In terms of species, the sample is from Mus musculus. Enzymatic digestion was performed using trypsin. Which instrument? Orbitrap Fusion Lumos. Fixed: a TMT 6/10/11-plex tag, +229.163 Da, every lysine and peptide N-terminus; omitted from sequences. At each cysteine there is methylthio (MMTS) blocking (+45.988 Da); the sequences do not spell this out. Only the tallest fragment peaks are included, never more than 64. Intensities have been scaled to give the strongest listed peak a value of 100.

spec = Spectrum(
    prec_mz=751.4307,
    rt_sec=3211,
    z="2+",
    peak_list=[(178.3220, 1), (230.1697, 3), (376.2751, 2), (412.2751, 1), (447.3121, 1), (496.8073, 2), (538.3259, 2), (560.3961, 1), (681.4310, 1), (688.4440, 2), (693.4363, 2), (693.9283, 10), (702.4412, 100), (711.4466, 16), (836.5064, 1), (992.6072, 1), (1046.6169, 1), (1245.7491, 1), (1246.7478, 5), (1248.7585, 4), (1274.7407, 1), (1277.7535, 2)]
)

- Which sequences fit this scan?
  * VT[Phospho]RFEIAK 0.99

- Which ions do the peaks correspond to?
    376.2751 y1 +K
  447.3121 y2 +A
  560.3961 y3 +I
  836.5064 y5 +FE
  992.6072 y6 +R
  496.8073 y6++
  538.3259 y7-H3PO4++
  412.2751 b2-H3PO4
  702.4412 prec-H3PO4++
  230.1697 cleaved tag